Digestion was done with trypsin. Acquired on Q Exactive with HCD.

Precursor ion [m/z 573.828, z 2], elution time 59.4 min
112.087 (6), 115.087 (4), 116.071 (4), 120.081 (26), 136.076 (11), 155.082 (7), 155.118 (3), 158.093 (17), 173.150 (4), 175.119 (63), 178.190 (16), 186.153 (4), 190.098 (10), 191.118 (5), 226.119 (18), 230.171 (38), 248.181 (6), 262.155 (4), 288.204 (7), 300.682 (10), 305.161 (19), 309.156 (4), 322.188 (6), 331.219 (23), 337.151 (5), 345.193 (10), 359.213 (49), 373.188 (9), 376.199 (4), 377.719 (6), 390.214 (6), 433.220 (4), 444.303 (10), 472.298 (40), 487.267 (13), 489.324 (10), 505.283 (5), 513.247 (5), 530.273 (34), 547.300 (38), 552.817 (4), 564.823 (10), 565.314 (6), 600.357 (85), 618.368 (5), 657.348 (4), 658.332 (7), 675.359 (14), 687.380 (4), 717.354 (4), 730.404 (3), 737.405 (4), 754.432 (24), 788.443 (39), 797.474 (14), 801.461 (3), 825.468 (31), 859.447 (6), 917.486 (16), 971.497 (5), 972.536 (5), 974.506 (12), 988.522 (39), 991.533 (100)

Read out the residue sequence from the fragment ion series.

The precursor, m/z 573.828 with charge state 2+, has neutral mass 1145.641 Da.

Stepping through the y ions from the C-terminus, beginning from water plus a proton (19.018):
y1 175.119: +156.101 = R
y2 322.188: +147.069 = F
y(n) 547.300: +225.112 = a gap that may be P + Q (this step gives no order)
y(n) 675.359: +128.059 = Q
y(n) 788.443: +113.084 = L/I
Difference between MH+ and the last y ion: 358.21 = E with the terminal +229.16

Starting from a proton (1.007), the b series reads from the N-terminus:
b1 359.213: +358.206 = E with the terminal +229.16
b2 472.298: +113.085 = L/I
b3 600.357: +128.059 = Q
b5 754.432: +154.075 = a gap that may be G + P (this step gives no order)
b6 825.468: +71.036 = A
b7 972.536: +147.068 = F
Beyond the last b ion, up to the whole peptide (MH+, less water): 156.10 = R

Partial sequence: (tmt)-ELQ[154.075 Da]AFR. Leu and Ile weigh the same, so both are written L.

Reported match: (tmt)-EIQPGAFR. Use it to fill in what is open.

The gap of 154.075 is PG, calculated 154.074.
The whole peptide comes to 1145.640 Da, against 1145.641 measured.

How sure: 0.99
Peaks accounted for: 600.357 b3 | 175.119 y1 | 359.213 b1 | 472.298 b2 | 788.443 y7 | 547.300 y5 | 230.171 tag ion | 530.273 y5-NH3 | 825.468 b6 | 120.081 immonium F | 754.432 b5 | 331.219 a1 | 305.161 y2-NH3 | 226.119 internal QP | 158.093 y1-NH3 | 797.474 a6 | 675.359 y6 | 444.303 a2 | 564.823 prec-H2O^2+ | 373.188 internal PGAF | 155.082 internal PG | 658.332 y6-NH3 | 322.188 y2 | 565.314 prec-NH3^2+ | 112.087 immonium R-NH3 | 972.536 b7 | 376.199 y3-NH3 | 433.220 y4-NH3 | 737.405 b5-NH3